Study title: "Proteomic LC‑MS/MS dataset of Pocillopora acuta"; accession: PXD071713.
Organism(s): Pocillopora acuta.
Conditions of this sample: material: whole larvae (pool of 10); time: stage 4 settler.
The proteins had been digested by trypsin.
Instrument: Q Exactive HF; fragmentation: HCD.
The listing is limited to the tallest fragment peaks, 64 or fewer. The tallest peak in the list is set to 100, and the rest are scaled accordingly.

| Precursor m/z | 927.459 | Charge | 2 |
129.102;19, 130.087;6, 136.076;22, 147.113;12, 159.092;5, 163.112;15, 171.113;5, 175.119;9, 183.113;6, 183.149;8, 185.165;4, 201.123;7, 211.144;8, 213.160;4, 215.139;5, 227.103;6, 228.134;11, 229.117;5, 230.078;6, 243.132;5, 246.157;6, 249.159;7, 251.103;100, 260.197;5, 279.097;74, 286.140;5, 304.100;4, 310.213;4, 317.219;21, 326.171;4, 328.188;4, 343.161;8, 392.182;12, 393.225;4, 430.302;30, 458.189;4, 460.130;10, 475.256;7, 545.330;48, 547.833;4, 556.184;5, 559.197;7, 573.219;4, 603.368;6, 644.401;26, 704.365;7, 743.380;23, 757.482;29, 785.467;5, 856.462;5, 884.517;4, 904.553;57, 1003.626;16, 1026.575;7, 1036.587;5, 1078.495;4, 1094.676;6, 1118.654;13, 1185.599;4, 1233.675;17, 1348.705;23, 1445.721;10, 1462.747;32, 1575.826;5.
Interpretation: DYLNDDDVFLVDLGLK (prob. 0.99)
Modifications: none; Chemical formula: C84H128N18O29; Calculated monoisotopic mass: 1852.9095 Da; Explained intensity: 77%; Order taken from the database: D1-Y2
Peak assignments:
129.102;19 (y1-18), 130.087;6 (y1-17), 136.076;22 (imm. Y), 147.113;12 (y1), 159.092;5 (?), 163.112;15 (?), 171.113;5 (internal LG), 175.119;9 (?), 183.113;6 (?), 183.149;8 (?), 185.165;4 (internal LV-28), 201.123;7 (internal DL-28), 211.144;8 (?), 213.160;4 (internal LV), 215.139;5 (?), 227.103;6 (?), 228.134;11 (internal LN), 229.117;5 (internal DL), 230.078;6 (internal ND), 243.132;5 (?), 246.157;6 (?), 249.159;7 (?), 251.103;100 (a2), 260.197;5 (y2), 279.097;74 (b2), 286.140;5 (internal DLG), 304.100;4 (?), 310.213;4 (?), 317.219;21 (y3), 326.171;4 (?), 328.188;4 (internal LVD), 343.161;8 (internal LND), 392.182;12 (b3), 393.225;4 (?), 430.302;30 (y4), 458.189;4 (internal LNDD), 460.130;10 (internal NDDD), 475.256;7 (internal DVFL), 545.330;48 (y5), 547.833;4 (?), 556.184;5 (?), 559.197;7 (?), 573.219;4 (?), 603.368;6 (?), 644.401;26 (y6), 704.365;7 (?), 743.380;23 (?), 757.482;29 (y7), 785.467;5 (?), 856.462;5 (?), 884.517;4 (?), 904.553;57 (y8), 1003.626;16 (y9), 1026.575;7 (?), 1036.587;5 (?), 1078.495;4 (?), 1094.676;6 (?), 1118.654;13 (y10), 1185.599;4 (?), 1233.675;17 (y11), 1348.705;23 (y12), 1445.721;10 (y13-17), 1462.747;32 (y13), 1575.826;5 (y14).